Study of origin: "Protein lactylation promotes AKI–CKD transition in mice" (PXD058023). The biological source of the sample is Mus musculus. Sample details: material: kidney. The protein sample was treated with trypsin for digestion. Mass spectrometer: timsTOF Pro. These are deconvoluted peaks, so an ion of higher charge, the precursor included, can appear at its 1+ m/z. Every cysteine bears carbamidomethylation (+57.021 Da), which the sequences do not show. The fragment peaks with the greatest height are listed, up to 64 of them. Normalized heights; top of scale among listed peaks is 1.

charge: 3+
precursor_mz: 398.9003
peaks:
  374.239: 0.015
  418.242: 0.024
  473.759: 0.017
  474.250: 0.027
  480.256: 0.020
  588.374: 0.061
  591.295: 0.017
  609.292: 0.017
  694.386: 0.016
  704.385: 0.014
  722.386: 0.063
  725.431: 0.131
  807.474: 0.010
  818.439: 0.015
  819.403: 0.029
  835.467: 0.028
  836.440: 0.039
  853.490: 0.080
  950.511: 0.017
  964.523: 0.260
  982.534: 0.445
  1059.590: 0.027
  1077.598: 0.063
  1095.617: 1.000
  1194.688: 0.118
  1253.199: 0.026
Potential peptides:
1. VLEQHK(+86.04)LNK	90%
Elemental formula: C53H91N15O16 | Calculated monoisotopic mass: 1193.6768 Da | Precursor error: +1.9 ppm | Order taken from the database: L7-K9
Annotated peaks:
374.239 → y3
588.374 → y4
725.431 → y5
853.490 → y6
982.534 → y7
1095.617 → y8
964.523 → y7-H2O
1077.598 → y8-H2O
1194.688 → precursor
480.256 → internal-QHK(+86.04)